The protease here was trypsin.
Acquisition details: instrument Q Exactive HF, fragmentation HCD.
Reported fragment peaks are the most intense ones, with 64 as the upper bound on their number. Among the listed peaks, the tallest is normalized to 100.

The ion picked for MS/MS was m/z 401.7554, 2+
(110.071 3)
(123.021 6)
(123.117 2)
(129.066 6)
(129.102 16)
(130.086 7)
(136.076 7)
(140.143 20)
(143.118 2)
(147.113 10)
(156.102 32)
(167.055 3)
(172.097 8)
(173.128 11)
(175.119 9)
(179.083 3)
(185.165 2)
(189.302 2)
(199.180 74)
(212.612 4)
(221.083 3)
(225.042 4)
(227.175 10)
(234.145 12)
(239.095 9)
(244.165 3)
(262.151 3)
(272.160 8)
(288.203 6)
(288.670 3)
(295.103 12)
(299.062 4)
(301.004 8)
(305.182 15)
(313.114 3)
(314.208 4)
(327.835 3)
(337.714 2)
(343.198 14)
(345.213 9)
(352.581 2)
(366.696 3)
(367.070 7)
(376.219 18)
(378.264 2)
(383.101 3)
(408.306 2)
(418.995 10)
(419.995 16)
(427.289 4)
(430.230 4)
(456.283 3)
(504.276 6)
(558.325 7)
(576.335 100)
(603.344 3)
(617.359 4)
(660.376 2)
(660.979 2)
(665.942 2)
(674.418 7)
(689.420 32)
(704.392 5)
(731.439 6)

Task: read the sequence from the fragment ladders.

Precursor record: m/z 401.7554 | charge 2+ | neutral mass 801.496 Da.

y ladder from the C-terminus, baseline water + proton = 19.018:
y1 147.113: +128.095 = K
y2 234.145: +87.032 = S
y3 305.182: +71.037 = A
y4 376.219: +71.037 = A
y ion 576.335: +200.116 = perhaps L/I + S, or T + V (order unknown)
y ion 689.420: +113.085 = L/I
Step from the last y ion to MH+: 113.08 = L/I

b-ion ladder, read starting at the N-terminus, from a single proton (1.007):
b2 227.175: +226.168 = a gap consistent with L/I + L/I
b ion 427.289: +200.114 = perhaps L/I + S, or T + V (order unknown)

These steps get as far as LL<gap 200.114>AASK, leaving the gaps open. Read L as L or I.

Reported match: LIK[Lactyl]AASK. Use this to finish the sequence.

200.114: K[Lactyl], 200.116 by calculation
Total: 801.496 Da calculated, 801.496 Da from the precursor.

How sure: 85%
Marked peaks:
y1-H2O: 129.102
y1-NH3: 130.086
y1: 147.113
a2: 199.180
b2: 227.175
y2: 234.145
internal K[Lactyl]A-CO: 244.165
internal K[Lactyl]A: 272.160
y5++: 288.670
y3: 305.182
internal IK[Lactyl]: 314.208
internal K[Lactyl]AA: 343.198
y6++: 345.213
y4: 376.219
b3: 427.289
internal K[Lactyl]AAS: 430.230
internal IK[Lactyl]AA: 456.283
y5-H2O: 558.325
y5: 576.335
y6: 689.420